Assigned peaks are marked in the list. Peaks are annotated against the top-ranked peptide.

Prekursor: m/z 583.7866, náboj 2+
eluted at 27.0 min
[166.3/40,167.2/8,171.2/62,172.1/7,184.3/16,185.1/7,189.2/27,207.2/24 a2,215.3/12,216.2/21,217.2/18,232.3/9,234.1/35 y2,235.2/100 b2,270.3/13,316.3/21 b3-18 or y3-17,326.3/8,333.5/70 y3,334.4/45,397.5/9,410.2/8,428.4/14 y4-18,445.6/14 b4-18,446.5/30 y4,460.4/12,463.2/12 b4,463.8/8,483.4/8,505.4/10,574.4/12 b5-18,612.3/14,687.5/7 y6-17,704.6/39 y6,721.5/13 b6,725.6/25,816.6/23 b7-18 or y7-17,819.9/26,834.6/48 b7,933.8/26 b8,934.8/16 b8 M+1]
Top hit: M[+15.9949]SVQ[+0.9840]EEIVSK
P(correct): 99%
Calculated mass: 1165.5537 Da | Mass error: +4.3 ppm | Intensity explained: 55% | Source protein: Cysteine-rich secretory protein 1 (Crisp1, Q03401) | Species: Mus musculus | Measured neutral mass: 1165.559 Da | Residues whose order the peaks leave open: M1-S2, V3-Q4, S9-K10

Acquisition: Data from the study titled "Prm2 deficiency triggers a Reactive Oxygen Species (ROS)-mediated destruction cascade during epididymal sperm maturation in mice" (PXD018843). Sample source (organism): Mus musculus. Protease for the digest: trypsin. Instrument = LTQ Orbitrap Elite; fragmentation = CID. Low-resolution MS/MS; allow 0.5 m/z on fragment masses.